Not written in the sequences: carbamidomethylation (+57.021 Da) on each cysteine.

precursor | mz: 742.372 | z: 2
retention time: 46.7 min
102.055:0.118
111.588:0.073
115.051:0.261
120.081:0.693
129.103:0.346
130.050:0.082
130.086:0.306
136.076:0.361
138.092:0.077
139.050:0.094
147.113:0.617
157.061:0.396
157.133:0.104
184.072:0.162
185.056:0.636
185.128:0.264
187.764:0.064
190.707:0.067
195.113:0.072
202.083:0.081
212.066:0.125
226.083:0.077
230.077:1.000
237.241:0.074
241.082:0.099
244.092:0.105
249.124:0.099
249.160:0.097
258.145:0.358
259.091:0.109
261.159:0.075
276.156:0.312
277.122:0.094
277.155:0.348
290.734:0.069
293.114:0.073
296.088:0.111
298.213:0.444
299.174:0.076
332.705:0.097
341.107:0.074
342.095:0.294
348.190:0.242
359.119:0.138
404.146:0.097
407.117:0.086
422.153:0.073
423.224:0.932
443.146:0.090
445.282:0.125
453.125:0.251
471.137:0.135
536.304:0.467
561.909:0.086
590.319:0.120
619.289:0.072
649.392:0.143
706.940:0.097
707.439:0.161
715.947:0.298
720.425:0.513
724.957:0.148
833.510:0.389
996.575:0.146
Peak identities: 102.055 is imm E; 120.081 is imm F; 129.103 is y1-H2O; 130.086 is y1-NH3; 136.076 is imm Y; 147.113 is y1; 157.133 is LA-CO internal; 185.128 is LA internal; 202.083 is a2; 212.066 is b2-H2O; 230.077 is b2; 241.082 is EE-H2O internal; 249.160 is YL-CO internal; 258.145 is y2-H2O; 259.091 is EE internal; 261.159 is IF internal; 276.156 is y2; 277.155 is YL internal; 293.114 is EY internal; 298.213 is LAL internal; 341.107 is b3-H2O; 342.095 is b3-NH3; 348.190 is YLA internal; 359.119 is b3; 404.146 is EEY-H2O internal; 422.153 is EEY internal; 423.224 is y3; 445.282 is ALIF internal; 471.137 is b4-NH3; 536.304 is y4; 649.392 is y5; 720.425 is y6; 833.510 is y7; 996.575 is y8
Match: NN(deam)EEYLALIFEK
Estimated probability: 90%
Alternatives: N(deam)NEEYLALIFEK - 10%
Modifications: deamidation on N2
Formula: C68H102N14O23
Theoretical neutral mass: 1482.7242 Da
Explained intensity: 70%
Backbone bonds with an ion: 10 of 11
Neutral mass: 1482.729 Da
Residues the ladder does not order: N1-N2

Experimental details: Taxon: Homo sapiens. Sample details: strain: normal human dermal fibroblasts; material: cell culture supernatant (secreted proteins); treatment: interleukin-1beta. The protease here was trypsin. The fragmentation method was HCD.